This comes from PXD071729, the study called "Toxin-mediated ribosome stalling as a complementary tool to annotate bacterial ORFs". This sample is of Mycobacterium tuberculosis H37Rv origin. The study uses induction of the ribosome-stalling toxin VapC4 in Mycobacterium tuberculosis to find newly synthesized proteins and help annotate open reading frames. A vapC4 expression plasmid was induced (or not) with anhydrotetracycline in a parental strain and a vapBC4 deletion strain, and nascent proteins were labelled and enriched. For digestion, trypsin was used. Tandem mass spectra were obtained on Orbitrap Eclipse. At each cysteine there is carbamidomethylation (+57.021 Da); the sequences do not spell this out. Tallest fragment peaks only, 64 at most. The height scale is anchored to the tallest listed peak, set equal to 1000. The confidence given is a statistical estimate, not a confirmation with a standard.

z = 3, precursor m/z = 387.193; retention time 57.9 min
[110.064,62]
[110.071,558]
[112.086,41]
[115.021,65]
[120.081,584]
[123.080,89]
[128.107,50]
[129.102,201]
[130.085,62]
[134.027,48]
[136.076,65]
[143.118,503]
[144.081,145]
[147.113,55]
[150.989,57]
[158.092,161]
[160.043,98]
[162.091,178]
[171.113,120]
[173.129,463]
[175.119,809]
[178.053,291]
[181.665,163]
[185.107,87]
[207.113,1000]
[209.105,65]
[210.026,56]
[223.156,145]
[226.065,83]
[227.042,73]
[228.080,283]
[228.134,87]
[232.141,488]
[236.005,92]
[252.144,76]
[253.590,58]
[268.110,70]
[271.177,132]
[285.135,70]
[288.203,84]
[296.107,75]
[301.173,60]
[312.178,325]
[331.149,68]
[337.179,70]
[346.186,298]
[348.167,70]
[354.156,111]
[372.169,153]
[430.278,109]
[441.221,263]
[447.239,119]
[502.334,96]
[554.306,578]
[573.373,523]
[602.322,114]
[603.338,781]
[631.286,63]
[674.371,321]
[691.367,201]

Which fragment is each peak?
mz,ion
175.12,y1 +R
312.18,y2 +H
441.22,y3 +E
554.31,y4 +I
691.37,y5 +H
346.19,y5++
158.09,y1-NH3
337.18,y5-H2O++
207.11,a2
354.16,internal-SFH-H2O
372.17,internal-SFH
110.07,immonium H
112.09,immonium R-NH3
120.08,immonium F

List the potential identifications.
SFSFHIEHR
How sure: 0.98

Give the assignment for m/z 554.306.
m/z 554.306 = y4; the last 4 residues (IEHR), charge 1+.

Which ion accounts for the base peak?
For m/z 207.113, the assignment is a2: the first 2 residues (SF), charge 1+, minus CO.